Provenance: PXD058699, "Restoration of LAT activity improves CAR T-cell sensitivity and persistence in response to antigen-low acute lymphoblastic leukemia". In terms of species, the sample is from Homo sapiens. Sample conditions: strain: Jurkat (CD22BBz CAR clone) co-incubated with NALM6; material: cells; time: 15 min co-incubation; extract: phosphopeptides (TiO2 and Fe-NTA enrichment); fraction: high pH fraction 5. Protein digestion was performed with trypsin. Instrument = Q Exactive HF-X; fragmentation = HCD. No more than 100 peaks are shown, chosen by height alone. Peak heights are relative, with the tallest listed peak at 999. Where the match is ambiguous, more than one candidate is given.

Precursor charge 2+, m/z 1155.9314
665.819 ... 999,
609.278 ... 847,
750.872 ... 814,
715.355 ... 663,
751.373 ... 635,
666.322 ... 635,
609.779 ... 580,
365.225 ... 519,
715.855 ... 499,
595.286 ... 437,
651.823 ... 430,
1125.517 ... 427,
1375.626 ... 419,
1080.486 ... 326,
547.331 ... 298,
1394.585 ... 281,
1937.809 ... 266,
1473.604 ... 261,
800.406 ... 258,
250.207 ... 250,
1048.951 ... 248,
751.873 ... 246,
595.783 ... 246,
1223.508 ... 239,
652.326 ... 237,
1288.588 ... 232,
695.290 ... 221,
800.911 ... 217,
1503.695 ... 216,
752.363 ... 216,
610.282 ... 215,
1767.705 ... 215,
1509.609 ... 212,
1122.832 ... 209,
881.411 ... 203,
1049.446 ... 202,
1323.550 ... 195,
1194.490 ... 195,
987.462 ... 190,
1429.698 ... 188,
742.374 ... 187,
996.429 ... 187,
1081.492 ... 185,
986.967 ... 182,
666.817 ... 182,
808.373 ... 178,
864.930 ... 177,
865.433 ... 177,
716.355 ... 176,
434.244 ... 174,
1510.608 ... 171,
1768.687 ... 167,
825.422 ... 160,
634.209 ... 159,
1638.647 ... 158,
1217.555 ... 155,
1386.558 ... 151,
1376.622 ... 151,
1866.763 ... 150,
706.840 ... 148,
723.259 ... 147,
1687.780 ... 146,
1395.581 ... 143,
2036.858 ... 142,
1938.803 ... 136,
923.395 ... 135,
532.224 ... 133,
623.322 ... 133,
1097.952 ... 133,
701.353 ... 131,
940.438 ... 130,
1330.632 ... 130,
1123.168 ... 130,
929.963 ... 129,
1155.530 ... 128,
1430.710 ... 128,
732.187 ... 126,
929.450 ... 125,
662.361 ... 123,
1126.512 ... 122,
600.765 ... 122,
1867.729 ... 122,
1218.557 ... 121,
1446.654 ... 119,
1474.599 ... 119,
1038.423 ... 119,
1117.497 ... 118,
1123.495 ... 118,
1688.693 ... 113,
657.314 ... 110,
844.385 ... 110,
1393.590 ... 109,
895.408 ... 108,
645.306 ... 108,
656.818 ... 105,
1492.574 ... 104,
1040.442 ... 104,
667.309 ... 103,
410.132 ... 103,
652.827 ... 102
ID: QDDS(+79.97)PSGASYGQDYDLS(+79.97)PSR(+6.02)
Probability correct: 99%
Alternative assignments: nothing close
Mods: phosphorylation on S4, phosphorylation on S17 and a heavy SILAC label on R20 | Molecular formula: C82[13C]6H131N25O44P2 | Calculated mass: 2309.8458 Da | Neutral mass: 2309.848 Da
Assigned peaks: 365.225 [y3 +PSR(+6.02)], 532.224 [y4 +S(+79.97)], 645.306 [y5 +L], 923.395 [y7 +YD], 1038.423 [y8 +D], 1223.508 [y10 +GQ], 1386.558 [y11 +Y], 1473.604 [y12 +S], 1688.693 [y15 +SGA], 434.244 [y4-H3PO4], 547.331 [y5-H3PO4], 662.361 [y6-H3PO4], 825.422 [y7-H3PO4], 1288.588 [y11-H3PO4], 1375.626 [y12-H3PO4], 1446.654 [y13-H3PO4], 1503.695 [y14-H3PO4], 1687.780 [y16-H3PO4], 844.385 [y16-H3PO4^2], 1376.622 [y12-H3PO4 13C], 1474.599 [y12 13C]